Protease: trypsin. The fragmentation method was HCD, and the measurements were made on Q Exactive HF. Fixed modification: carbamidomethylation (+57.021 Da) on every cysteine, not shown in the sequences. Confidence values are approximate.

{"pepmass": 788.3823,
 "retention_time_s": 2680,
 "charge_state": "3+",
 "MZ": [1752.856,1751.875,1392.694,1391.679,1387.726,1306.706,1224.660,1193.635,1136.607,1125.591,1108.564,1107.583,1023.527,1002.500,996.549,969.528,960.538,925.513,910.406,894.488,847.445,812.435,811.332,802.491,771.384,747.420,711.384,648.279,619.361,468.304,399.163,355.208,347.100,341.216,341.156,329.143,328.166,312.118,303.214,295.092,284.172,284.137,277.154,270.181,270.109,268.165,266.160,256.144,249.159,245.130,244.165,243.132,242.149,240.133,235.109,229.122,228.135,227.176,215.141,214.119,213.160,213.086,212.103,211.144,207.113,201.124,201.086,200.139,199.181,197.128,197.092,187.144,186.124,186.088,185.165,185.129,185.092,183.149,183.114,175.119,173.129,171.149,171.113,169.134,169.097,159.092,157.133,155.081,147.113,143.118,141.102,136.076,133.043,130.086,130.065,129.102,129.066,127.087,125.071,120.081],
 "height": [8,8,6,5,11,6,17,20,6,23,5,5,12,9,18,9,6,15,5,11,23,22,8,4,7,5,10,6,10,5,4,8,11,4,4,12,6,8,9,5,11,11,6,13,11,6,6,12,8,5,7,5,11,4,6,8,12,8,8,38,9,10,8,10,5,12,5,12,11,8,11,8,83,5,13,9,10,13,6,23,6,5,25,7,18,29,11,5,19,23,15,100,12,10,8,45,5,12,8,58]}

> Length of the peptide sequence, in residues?
The peptide is 21 residues long.

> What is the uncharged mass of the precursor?
Neutral mass: 2362.125 Da; formula: (m/z − 1.00728) × 3.

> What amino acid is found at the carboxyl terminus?
Residue: lysine (K).

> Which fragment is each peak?
y1 (147.113) | y2 (284.172) | y3 (355.208) | y6 (711.384) | y7 (812.435) | y8 (925.513) | y9 (996.549) | y10 (1125.591) | y11 (1224.660) | y12 (1387.726) | y16 (1751.875) | b2 (214.119) | b3 (329.143) | y1-H2O (129.102) | y1-NH3 (130.086) | y2-H2O (266.160) | y10-H2O (1107.583) | y10-NH3 (1108.564) | b2-NH3 (197.092) | b3-NH3 (312.118) | a2 (186.124) | internal PWGGSY (648.279) | Imm-Y (136.076) | Imm-W (159.092)

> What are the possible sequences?
NVDPWGGSYYVEALTNELAHK
Estimated confidence: high

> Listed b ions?
b2 and b3.